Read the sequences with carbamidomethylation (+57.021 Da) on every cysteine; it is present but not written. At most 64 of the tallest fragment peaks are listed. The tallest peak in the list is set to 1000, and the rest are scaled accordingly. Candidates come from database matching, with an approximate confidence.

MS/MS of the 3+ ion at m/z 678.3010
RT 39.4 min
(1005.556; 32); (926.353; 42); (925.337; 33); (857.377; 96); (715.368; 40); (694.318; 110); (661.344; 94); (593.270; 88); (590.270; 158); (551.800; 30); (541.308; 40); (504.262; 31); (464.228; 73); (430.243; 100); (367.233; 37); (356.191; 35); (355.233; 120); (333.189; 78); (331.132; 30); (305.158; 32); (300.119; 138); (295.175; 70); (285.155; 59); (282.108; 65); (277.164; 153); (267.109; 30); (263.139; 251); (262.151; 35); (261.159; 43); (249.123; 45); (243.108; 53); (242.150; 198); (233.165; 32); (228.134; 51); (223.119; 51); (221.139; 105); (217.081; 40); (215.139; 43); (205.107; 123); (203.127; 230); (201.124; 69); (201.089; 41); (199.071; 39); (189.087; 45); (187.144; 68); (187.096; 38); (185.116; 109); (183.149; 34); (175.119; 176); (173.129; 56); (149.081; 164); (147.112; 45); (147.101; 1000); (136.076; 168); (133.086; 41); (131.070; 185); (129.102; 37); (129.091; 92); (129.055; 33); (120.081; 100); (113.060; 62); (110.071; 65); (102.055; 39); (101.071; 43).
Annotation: 175.119 [y1] | 262.151 [y2] | 333.189 [y3] | 464.228 [y4] | 593.270 [y5] | 694.318 [y6] | 857.377 [y7] | 217.081 [b2] | 199.071 [b2-18] | 300.119 [b3-18] | 189.087 [a2] | 101.071 [imm(Q)] | 102.055 [imm(E)] | 136.076 [imm(Y)]
Candidates: {"DTTLNGAVEQM(ox)YTEMASR": "very likely"}
Chemical formula: C82H133N23O33S2
Monoisotopic mass: 2031.8878 Da
Precursor mass error: -3.2 ppm
Explained intensity: 20%
Bonds covered: 8 of 17
Measured neutral mass: 2031.881 Da
Residues the ladder does not order: D1-T2, T3-M11

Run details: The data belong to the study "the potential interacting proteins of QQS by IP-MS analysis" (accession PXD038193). The sample analysed here came from Arabidopsis thaliana. Recorded for this sample: material: anthers; time: flower stage 12-15; genotype: QQS overexpression (35S:QQS-GFP); extract: anti-GFP immunoprecipitation. Enzymatic digestion was performed using trypsin. The mass spectrometer used was LTQ, with HCD as the fragmentation method.